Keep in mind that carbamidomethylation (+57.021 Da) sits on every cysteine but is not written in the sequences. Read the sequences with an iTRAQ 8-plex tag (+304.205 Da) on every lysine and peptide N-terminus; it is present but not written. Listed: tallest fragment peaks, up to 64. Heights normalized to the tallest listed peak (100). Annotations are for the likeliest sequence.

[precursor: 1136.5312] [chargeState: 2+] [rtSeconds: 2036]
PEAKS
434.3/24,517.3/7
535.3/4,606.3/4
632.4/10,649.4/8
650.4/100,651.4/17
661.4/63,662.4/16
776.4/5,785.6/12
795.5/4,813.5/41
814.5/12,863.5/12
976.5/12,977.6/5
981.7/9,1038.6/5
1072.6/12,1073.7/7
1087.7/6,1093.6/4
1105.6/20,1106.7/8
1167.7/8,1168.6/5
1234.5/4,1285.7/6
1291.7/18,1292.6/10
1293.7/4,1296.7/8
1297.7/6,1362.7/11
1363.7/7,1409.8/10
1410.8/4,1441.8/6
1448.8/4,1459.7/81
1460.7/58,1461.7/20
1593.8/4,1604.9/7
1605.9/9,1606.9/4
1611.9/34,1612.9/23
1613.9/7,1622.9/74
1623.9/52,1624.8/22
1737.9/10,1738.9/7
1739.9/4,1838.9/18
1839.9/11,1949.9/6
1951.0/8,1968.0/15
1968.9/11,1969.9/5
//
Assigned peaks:
mz,ion
661.4,y6
776.4,y7
863.5,y8
976.5,y9
1105.6,y10
1234.5,y11
1291.7,y12
1362.7,y13
1459.7,y14
1622.9,y15
1838.9,y17
434.3,b1
535.3,b2
650.4,b3
813.5,b4
981.7,b6
1038.6,b7
1167.7,b8
1296.7,b9
1409.8,b10
1611.9,b12
1441.8,y14-H2O
1604.9,y15-H2O
632.4,b3-H2O
795.5,b4-H2O
1593.8,b12-H2O
785.6,a4
1737.9,y16 or b14-H2O
651.4,b3 isotope
662.4,y6 isotope
814.5,b4 isotope
977.6,y9 isotope
1106.7,y10 isotope
1168.6,b8 isotope
1292.6,y12 isotope
1297.7,b9 isotope
1363.7,y13 isotope
1410.8,b10 isotope
1460.7,y14 isotope
1612.9,b12 isotope
1623.9,y15 isotope
1839.9,y17 isotope
Best candidate: ETDYPAGEELSDSGQVDR 0.99
Modified residues: only the fixed ones
Elemental formula: C87[13C]7H146N25[15N]O39
Calculated monoisotopic mass: 2271.0446 Da
Mass error: +1.4 ppm
Measured neutral mass: 2271.048 Da

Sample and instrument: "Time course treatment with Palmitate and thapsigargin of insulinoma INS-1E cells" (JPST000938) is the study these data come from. The sample was sourced from Rattus rattus. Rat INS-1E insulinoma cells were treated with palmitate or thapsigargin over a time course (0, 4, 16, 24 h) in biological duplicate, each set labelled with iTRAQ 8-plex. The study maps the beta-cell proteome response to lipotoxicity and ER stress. The peptides come from proteins digested with trypsin. Instrument used: LTQ Orbitrap Velos. Fragmentation used: CID. Fragment masses are of low resolution, good to about 0.5 m/z.